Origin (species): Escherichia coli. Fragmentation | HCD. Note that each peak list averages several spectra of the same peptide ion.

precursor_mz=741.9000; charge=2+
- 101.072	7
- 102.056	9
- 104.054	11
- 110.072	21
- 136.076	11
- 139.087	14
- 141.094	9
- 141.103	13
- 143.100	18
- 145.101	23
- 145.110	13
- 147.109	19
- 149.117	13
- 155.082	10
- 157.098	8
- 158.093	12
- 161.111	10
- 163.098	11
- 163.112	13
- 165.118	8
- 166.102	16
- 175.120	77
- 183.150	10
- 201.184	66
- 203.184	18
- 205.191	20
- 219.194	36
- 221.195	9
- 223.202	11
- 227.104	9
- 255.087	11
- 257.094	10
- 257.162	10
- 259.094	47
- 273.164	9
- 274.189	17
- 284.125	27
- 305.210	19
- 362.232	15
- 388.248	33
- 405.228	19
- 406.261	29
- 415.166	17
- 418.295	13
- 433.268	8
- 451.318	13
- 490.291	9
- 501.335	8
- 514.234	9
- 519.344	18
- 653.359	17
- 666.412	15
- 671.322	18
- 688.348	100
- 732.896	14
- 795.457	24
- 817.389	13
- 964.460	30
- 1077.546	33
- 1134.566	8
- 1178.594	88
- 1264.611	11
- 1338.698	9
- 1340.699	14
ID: (itraq8)-TLFEPGEMVR
ID confidence: near certain, 99%
Other candidates: none
Chemical formula: C59[13C]7H107N16[15N]O19S; Cleavages seen: 7 of 9; From protein: Transcription termination/antitermination protein NusG (nusG, P0AFG0); Species: Escherichia coli
Identified fragments: 175.12 y1, 274.19 y2, 405.23 y3, 688.35 y6, 817.39 y7, 964.46 y8, 1077.55 y9, 406.26 b1, 519.34 b2, 666.41 b3, 795.46 b4, 158.09 y1-NH3, 257.16 y2-NH3, 671.32 y6-NH3, 501.34 b2-H2O, 732.90 p-H2O^2+, 284.13 EPG internal, 415.17 PGEM internal, 514.23 PGEMV internal, 102.06 E immonium, 104.05 M immonium, 305.21 intact tag